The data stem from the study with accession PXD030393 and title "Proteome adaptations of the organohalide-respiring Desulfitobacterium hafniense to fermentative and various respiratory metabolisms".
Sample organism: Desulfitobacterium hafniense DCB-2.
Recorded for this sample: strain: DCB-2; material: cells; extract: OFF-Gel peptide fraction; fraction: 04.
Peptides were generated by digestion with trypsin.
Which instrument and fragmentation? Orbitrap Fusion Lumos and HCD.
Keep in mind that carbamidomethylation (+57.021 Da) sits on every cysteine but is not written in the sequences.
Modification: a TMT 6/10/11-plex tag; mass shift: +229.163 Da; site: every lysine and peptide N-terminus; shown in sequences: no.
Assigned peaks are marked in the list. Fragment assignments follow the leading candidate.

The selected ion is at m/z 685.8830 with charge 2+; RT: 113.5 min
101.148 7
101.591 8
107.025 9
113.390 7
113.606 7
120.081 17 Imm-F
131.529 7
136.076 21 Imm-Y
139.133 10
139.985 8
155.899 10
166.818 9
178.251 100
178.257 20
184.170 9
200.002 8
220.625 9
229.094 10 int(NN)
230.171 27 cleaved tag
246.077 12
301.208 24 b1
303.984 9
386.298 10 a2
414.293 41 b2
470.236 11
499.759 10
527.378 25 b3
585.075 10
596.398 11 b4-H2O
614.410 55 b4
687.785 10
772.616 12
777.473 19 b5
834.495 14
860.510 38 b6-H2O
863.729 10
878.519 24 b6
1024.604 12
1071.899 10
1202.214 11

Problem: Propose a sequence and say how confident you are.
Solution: ALLSYTVNNF
P(correct): 0.99

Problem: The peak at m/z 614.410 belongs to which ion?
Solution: The peak at m/z 614.410 comes from b4, that is, the first 4 residues (ALLS), charge 1+.

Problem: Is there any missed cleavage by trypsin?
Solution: No missed sites.

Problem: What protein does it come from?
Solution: Peptidoglycan-binding LysM (Dhaf_2273, B8FSU3), residues 221 to 230.

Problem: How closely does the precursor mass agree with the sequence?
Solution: Calc. m/z 685.8795, error +5.1 ppm.